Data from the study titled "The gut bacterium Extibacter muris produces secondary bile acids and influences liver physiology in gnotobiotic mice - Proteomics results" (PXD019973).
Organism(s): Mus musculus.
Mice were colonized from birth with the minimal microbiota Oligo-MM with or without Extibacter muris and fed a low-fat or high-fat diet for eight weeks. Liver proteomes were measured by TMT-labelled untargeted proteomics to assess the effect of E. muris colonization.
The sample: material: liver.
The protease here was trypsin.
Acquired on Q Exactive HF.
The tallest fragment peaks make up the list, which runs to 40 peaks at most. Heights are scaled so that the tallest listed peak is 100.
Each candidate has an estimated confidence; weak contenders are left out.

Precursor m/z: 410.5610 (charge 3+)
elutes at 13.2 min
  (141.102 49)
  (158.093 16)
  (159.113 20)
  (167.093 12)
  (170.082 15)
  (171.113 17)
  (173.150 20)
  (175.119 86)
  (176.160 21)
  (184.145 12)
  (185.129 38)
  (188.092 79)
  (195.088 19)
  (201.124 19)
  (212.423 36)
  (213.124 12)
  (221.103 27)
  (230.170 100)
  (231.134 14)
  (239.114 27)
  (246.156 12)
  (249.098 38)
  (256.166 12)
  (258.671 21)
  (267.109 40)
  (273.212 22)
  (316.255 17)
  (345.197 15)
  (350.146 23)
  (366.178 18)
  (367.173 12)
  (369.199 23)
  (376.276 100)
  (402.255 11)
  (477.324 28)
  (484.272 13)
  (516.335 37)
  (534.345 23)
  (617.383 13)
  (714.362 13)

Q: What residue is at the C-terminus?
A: Lysine, K.

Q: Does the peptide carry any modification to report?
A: Yes, it is modified: a TMT 6/10/11-plex tag on K9.

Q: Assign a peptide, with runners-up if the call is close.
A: {"VEHTQTGTK(+229.16)": "98%"}

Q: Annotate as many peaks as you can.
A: 376.276 (y(1)) | 477.324 (y(2)) | 534.345 (y(3)) | 366.178 (b(3)) | 516.335 (y(3)-H2O) | 258.671 (y(3)-H2O(2+)) | 617.383 (y(4)-H2O) | 201.124 (a(2)) | 367.173 (internal HTQ) | 230.170 (whole tag)

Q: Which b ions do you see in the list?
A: b3.

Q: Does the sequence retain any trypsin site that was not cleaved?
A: No.